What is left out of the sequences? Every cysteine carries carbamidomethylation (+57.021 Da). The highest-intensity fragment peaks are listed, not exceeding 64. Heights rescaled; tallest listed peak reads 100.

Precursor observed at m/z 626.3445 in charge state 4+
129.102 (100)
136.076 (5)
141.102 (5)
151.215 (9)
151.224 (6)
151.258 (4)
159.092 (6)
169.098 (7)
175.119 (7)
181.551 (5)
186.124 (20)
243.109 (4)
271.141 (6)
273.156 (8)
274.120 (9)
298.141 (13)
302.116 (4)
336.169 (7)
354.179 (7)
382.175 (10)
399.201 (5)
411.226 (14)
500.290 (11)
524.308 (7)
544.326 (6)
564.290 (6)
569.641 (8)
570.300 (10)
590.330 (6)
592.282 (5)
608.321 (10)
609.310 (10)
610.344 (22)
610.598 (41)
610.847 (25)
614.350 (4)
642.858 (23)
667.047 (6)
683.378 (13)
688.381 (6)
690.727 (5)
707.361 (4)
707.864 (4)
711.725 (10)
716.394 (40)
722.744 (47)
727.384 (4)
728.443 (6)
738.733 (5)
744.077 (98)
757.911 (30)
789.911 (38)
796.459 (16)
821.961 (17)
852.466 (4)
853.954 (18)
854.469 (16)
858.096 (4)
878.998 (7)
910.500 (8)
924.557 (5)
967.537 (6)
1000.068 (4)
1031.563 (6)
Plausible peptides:
1. SGKPAELLKM[Oxidation]FGIDRDAIAQAVR	0.99
PTMs: oxidation on M10; Calculated monoisotopic mass: 2501.3424 Da; Precursor error: +2.6 ppm; Explained intensity: 57%; Bond coverage: 14 of 22; Protein: Transketolase (TKT, P29401); Position in protein: 595-617; Stretches of unproven order: S1-G2, E6-L7, I13-D14, R15-D16, A17-I18, A19-V22
Fragment ions: 175.119 = y1, 544.326 = y5, 728.443 = y7, 500.290 = y9^2, 614.350 = y11^2, 642.858 = y12^2, 716.394 = y13^2, 789.911 = y14^2, 853.954 = y15^2, 569.641 = y15^3, 910.500 = y16^2, 1031.563 = y18^2, 711.725 = y19^3, 744.077 = y20^3, 590.330 = y21^4, 273.156 = b3, 683.378 = b7, 796.459 = b8, 924.557 = b9, 757.911 = y14-64^2, 821.961 = y15-64^2, 610.344 = p-64^4, 271.141 = AQA internal, 298.141 = PAE internal, 411.226 = PAEL internal, 524.308 = PAELL internal, 610.598 = p-64^4 13C, 610.847 = p-64^4 13C2

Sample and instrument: Species sampled: Homo sapiens. The study asks whether N-terminal cysteine proteins are acetylated by NatA or oxidised by the oxygen-sensing enzyme ADO. Here, FLAG-tagged JunB was immunoprecipitated from ADO knockout HAP1 cells treated with control siRNA or siRNA against NAA10 or NAA20, with two biological replicates each. The JunB N-terminal acetylation status was then determined by LC-MS/MS. The sample: strain: HAP1; material: cells; genotype: ADO knockout, transfected with JUNB-FLAG plasmid; health: chronic myelogenous leukemia derived cell line; treatment: non-targeting control siRNA; dose: 25 nM siRNA; medium: IMDM; extract: JUNB-FLAG immunoprecipitation (Flag-Trap), Arg-C digest. Instrument: Orbitrap Eclipse (fragmentation by HCD).